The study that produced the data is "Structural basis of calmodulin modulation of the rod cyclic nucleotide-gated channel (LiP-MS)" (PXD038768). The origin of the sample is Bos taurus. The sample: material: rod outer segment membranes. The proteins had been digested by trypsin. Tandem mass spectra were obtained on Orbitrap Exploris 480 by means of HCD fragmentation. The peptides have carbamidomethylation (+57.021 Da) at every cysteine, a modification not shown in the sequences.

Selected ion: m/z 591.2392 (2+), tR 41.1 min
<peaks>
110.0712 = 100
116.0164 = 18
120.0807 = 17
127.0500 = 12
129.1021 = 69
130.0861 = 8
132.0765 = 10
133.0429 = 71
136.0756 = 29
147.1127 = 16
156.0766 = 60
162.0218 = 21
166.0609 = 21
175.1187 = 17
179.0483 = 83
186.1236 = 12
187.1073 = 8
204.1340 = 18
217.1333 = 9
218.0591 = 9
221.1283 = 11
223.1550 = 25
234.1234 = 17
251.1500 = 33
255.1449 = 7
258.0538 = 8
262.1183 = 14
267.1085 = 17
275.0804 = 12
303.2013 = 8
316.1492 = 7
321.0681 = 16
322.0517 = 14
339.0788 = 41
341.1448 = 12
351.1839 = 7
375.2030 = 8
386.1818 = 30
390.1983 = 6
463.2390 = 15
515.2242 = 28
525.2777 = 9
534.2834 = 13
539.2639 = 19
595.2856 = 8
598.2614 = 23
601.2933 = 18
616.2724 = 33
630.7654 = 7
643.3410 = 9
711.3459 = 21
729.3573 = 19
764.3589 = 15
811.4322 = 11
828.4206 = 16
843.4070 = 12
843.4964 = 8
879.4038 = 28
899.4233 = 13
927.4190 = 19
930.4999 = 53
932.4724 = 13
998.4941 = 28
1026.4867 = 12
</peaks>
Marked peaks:
immonium H	110.0712
y1	179.0483
immonium C(cam)	133.0429
y2	339.0788
b5	616.2724
b3	386.1818
b4	515.2242
b5-18	598.2614
b6-18	711.3459
b6	729.3573
immonium F	120.0807
y2-18	321.0681
a2	221.1283
Call: TFHETLNCC 0.99
Mods: only the fixed ones
Molecular formula: C48H72N14O17S2
Monoisotopic mass: 1180.4641 Da
Share of listed intensity explained: 36%
Bonds covered: 6 of 8
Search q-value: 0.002
Organism: Bos taurus
Specificity: one end was not made by the enzyme
Order not shown by the fragments: T1-H3